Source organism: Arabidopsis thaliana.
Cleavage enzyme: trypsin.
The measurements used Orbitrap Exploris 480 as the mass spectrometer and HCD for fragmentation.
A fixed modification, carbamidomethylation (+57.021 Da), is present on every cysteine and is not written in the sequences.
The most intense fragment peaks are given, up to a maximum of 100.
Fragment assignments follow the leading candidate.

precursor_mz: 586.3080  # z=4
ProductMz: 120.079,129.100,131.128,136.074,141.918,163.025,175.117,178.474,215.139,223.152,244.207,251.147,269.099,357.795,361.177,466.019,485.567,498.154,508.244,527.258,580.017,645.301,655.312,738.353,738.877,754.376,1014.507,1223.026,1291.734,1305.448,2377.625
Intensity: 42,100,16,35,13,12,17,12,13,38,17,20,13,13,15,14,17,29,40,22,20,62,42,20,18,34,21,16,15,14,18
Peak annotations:
645.30 → y(5)
120.08 → imm. F
655.31 → b(5)
508.24 → y(4)
223.15 → a(2)
754.38 → b(6)
527.26 → b(4)
1014.51 → y(9)
251.15 → b(2)
738.35 → y(13)++
175.12 → y(1)
361.18 → y(3)
Proposed peptides:
1) HIEFQVLADKFGNVVHFGER	fairly confident
Formula: C108H160N30O29 | Error: +2.6 ppm | Matched intensity: 48% | Cleavages seen: 10 of 19 | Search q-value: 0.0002 | Precursor neutral mass: 2341.203 Da | Stretches of unproven order: H1-I2, E3-F4, A8-F11, G12-V15, G18-E19